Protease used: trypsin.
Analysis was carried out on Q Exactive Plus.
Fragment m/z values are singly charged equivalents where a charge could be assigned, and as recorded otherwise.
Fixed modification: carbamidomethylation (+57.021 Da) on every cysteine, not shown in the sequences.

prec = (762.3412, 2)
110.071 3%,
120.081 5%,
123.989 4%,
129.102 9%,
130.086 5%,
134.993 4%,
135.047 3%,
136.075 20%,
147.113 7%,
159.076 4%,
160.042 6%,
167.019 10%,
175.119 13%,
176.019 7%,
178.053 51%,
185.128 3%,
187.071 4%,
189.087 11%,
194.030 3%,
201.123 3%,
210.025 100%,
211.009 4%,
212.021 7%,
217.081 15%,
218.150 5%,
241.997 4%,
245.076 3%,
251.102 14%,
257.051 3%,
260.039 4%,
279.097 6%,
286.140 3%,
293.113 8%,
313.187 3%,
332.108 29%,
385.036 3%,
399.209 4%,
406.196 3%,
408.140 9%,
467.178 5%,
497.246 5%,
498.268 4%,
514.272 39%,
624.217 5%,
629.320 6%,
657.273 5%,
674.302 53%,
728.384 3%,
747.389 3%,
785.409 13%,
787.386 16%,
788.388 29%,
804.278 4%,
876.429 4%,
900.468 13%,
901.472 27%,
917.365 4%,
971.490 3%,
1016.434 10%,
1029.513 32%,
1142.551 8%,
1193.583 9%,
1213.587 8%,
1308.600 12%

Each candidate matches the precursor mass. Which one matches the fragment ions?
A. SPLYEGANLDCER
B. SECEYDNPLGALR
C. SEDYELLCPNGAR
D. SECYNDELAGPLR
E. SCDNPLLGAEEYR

C, that is, SEDYELLCPNGAR. Looking at matched b and y ions, we get 1 for A, 2 for B, 9 for C, 2 for D and 1 for E.

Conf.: 99%
Labelled peaks: 175.119 y1; 514.272 y5; 674.302 y6; 787.386 y7; 900.468 y8; 1029.513 y9; 217.081 b2; 332.108 b3; 624.217 b5; 399.209 y4-H2O; 497.246 y5-NH3; 657.273 y6-NH3; 189.087 a2; 406.196 YEL internal; 408.140 EDY internal; 136.075 imm Y